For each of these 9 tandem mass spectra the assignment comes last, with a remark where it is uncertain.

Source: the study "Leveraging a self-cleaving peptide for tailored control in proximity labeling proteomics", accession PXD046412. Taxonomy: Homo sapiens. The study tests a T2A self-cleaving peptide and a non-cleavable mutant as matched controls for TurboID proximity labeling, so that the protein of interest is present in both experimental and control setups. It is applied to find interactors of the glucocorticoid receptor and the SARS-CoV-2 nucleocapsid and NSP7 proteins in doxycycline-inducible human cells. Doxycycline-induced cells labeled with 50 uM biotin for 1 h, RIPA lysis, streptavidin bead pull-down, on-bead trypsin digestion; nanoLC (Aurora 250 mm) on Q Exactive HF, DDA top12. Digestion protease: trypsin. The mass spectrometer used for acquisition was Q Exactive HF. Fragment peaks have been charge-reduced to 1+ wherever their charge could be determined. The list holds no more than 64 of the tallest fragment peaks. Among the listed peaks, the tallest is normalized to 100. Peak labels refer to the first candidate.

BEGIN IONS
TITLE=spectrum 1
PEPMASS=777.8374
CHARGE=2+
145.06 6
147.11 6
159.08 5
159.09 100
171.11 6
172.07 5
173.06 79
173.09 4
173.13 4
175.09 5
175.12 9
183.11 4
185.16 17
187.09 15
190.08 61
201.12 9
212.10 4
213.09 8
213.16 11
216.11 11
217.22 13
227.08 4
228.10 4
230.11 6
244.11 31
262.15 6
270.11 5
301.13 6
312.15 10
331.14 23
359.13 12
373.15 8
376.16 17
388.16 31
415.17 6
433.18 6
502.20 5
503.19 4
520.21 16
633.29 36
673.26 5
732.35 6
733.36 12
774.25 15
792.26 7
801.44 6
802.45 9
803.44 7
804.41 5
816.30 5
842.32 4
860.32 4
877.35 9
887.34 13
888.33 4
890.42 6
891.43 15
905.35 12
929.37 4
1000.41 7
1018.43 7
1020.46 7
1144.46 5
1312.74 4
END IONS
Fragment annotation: no ion series assigned
Matches: no confident match

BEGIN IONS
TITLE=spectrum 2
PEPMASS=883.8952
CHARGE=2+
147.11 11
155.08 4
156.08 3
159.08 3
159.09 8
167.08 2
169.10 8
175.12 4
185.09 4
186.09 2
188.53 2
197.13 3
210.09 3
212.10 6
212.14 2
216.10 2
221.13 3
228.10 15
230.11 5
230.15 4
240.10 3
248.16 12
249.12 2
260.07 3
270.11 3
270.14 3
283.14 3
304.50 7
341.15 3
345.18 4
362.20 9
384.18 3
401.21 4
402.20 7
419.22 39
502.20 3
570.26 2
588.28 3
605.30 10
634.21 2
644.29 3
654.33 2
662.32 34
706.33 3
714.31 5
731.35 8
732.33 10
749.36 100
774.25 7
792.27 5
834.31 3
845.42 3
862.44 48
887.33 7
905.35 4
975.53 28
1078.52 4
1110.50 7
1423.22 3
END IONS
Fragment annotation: no ion series assigned
Matches: no reliable match

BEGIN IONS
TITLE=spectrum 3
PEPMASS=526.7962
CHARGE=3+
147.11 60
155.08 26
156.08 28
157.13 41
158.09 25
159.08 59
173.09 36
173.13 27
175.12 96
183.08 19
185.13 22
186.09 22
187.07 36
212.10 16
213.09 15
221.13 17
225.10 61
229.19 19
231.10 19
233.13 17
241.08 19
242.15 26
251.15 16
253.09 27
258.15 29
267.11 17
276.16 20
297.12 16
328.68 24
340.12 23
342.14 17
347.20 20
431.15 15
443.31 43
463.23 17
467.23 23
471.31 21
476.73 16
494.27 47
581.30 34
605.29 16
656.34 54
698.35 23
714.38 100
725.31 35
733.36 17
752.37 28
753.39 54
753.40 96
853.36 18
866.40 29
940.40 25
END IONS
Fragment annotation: no ion series assigned
Matches: no reliable match

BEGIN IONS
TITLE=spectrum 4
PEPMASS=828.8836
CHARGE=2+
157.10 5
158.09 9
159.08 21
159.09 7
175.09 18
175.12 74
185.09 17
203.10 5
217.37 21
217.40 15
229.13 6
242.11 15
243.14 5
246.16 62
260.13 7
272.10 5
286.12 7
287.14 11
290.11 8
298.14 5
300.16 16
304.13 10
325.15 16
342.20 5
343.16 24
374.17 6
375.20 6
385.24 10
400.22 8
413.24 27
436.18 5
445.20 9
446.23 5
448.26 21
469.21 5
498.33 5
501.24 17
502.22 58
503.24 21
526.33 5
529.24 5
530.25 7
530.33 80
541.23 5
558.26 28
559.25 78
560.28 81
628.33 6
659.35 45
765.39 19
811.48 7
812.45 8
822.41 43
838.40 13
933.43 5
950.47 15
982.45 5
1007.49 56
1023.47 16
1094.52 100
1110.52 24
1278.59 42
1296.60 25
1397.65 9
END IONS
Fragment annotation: no ion series assigned
Matches: not identified

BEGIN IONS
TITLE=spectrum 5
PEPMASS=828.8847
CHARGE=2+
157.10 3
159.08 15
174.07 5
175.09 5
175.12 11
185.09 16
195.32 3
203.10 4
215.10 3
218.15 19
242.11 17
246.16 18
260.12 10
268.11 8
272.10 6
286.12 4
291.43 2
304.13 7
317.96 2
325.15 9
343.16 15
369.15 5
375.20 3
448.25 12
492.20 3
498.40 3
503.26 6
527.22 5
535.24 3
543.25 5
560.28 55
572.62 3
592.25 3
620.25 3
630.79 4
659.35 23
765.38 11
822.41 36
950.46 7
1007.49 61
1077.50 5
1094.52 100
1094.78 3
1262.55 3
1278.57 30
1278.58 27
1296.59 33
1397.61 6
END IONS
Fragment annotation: no ion series assigned
Matches: unidentified

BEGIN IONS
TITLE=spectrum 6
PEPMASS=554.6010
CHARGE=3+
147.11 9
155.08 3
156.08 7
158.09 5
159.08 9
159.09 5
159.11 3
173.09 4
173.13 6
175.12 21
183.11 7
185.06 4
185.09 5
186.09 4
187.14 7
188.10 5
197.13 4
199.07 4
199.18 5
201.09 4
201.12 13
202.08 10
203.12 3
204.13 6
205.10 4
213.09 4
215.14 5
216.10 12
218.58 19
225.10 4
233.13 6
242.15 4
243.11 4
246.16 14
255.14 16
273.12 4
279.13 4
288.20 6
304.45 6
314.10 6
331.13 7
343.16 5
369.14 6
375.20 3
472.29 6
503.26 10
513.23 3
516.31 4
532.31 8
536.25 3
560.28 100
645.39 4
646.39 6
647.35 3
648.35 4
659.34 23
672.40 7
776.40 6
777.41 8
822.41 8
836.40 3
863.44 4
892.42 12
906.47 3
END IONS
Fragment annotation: no ion series assigned
Matches: none found

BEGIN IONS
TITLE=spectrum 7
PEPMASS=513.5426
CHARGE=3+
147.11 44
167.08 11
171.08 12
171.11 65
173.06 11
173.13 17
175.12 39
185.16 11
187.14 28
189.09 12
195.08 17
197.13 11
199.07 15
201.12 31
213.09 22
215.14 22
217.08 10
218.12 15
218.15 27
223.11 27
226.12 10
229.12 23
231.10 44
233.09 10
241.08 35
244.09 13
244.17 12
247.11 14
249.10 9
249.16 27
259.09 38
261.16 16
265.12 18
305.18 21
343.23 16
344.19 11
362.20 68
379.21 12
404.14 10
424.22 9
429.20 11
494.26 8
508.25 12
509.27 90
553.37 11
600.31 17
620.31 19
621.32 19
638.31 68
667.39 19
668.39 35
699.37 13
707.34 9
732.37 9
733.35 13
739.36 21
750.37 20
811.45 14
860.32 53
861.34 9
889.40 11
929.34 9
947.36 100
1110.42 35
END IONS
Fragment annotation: no ion series assigned
Matches: unidentified

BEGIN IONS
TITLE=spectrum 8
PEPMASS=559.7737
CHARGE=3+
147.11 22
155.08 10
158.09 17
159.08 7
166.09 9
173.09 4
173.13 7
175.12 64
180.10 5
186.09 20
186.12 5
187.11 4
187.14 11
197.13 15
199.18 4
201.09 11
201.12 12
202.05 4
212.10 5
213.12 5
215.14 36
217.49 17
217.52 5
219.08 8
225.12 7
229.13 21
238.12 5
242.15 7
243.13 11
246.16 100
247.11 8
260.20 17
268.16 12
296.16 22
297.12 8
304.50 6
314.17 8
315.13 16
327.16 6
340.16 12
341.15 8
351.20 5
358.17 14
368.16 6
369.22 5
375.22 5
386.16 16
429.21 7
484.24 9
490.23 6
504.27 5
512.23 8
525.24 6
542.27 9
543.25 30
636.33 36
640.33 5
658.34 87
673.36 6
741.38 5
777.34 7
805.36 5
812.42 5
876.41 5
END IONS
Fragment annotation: no ion series assigned
Matches: unknown

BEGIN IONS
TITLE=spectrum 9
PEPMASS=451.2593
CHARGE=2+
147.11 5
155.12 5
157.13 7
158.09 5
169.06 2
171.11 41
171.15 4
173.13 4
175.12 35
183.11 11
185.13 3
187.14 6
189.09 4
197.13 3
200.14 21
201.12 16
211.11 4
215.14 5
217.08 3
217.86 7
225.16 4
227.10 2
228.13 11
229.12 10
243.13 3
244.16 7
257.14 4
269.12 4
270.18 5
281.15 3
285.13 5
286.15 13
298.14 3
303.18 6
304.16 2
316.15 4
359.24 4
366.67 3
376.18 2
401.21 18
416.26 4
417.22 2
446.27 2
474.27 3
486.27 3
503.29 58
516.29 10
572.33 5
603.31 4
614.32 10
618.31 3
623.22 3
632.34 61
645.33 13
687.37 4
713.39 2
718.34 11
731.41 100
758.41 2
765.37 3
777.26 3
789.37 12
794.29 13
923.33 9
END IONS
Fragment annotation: {"y1+ +R": 175.12, "y3+ +QI": 416.26, "y4+ +S": 503.29, "y6+ +ID": 731.41, "b2+ +GI": 171.11, "y1-NH3+": 158.09, "y4-NH3+": 486.27, "y6-H2O+": 713.39, "int ID-CO": 201.12, "int ID": 229.12, "int IDS-H2O": 298.14, "int IDS": 316.15}
Matches:
1. GIIDSQIR, probability 0.90
Modifications: none
Bond coverage: 4 of 7
Order not shown by the fragments: G1-I2, I3-D4, Q6-I7